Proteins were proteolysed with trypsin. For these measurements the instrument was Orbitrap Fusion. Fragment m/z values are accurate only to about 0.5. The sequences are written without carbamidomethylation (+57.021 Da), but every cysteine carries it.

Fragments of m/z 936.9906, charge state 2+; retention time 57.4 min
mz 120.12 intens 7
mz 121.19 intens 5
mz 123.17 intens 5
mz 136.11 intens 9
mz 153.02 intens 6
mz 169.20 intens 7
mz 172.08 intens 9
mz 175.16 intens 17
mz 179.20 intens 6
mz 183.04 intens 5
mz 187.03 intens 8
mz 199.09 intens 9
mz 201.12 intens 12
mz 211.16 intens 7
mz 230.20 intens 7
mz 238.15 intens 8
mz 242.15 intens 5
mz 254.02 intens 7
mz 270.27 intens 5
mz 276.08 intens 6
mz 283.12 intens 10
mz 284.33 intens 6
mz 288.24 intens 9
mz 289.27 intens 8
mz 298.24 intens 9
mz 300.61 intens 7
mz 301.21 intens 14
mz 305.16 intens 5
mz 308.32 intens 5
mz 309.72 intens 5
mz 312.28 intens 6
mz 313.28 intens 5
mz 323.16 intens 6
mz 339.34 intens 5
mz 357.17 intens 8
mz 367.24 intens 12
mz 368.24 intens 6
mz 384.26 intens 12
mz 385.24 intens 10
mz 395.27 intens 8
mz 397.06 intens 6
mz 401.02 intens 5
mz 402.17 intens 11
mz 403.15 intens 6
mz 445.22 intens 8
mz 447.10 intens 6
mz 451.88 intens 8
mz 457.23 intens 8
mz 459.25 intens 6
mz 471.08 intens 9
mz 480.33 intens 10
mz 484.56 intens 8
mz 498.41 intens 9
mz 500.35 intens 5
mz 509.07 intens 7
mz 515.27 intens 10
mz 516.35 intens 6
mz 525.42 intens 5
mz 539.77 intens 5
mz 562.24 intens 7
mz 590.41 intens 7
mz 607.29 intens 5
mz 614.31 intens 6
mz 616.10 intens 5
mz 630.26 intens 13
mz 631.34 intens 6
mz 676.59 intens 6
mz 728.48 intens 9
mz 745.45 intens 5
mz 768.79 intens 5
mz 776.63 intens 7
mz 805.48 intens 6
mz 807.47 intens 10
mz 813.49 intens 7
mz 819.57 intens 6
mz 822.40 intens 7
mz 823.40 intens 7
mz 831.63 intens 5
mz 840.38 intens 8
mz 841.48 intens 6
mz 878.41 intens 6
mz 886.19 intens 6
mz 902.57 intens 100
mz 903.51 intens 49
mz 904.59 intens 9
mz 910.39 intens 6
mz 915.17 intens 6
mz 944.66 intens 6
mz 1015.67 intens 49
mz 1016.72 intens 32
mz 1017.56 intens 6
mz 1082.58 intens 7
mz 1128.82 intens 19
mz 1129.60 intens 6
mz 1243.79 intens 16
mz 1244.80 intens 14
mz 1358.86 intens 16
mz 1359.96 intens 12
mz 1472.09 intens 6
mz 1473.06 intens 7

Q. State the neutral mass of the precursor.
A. By the relation M = (m/z − 1.00728) × 2, M is 1871.967 Da.

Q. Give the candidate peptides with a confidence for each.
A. NGETLDDILPEAFALVR
P(correct): 99%
Runners-up: nothing close

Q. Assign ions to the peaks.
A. 902.57 [y8], 903.51 [y8 M+1], 1015.67 [y9], 1016.72 [y9 M+1], 1128.82 [y10], 175.16 [y1], 1358.86 [y12], 1243.79 [y11], 1244.80 [y11 M+1], 301.21 [b3], 630.26 [b6], 384.26 [b4-H2O], 1359.96 [y12 M+1], 402.17 [b4], 283.12 [b3-H2O], 515.27 [b5], 498.41 [b5-NH3], 728.48 [b7-NH3], 172.08 [b2], 451.88 [y8++], 840.38 [b8-H2O], 120.12 [Imm-F], 631.34 [b6 M+1], 805.48 [y7], 676.59 [y6], 745.45 [b7]

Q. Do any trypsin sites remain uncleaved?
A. None present.

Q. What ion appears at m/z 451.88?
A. m/z 451.88 is y8++: the last 8 residues (PEAFALVR), charge 2+.

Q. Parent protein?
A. Protein translocase subunit SecA (secA, P57297), residues 56 to 72.